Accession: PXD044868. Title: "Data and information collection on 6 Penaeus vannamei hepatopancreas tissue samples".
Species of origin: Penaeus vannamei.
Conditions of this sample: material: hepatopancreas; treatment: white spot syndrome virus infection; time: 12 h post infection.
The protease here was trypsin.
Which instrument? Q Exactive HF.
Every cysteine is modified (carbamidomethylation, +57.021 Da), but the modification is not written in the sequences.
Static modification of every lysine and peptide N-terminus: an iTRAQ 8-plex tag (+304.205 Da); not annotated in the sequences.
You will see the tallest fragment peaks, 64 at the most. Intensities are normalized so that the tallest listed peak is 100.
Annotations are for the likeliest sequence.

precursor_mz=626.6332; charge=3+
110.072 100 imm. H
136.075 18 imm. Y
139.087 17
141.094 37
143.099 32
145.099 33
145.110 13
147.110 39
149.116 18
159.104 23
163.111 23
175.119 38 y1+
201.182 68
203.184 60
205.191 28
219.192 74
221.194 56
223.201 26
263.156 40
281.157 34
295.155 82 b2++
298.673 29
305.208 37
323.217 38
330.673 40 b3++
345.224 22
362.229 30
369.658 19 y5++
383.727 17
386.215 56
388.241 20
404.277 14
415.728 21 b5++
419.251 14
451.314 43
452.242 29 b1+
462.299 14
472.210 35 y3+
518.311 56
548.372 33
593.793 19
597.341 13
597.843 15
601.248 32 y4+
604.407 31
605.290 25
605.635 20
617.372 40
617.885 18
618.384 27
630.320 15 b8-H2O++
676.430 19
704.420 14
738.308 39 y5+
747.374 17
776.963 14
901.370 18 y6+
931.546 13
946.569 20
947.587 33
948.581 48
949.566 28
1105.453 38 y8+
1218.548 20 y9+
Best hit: M[+15.9949]HAIGFYHEHCR, secure, 99%
Chemical formula: C75[13C]7H120N25[15N]O21S2
Calculated monoisotopic mass: 1876.8768 Da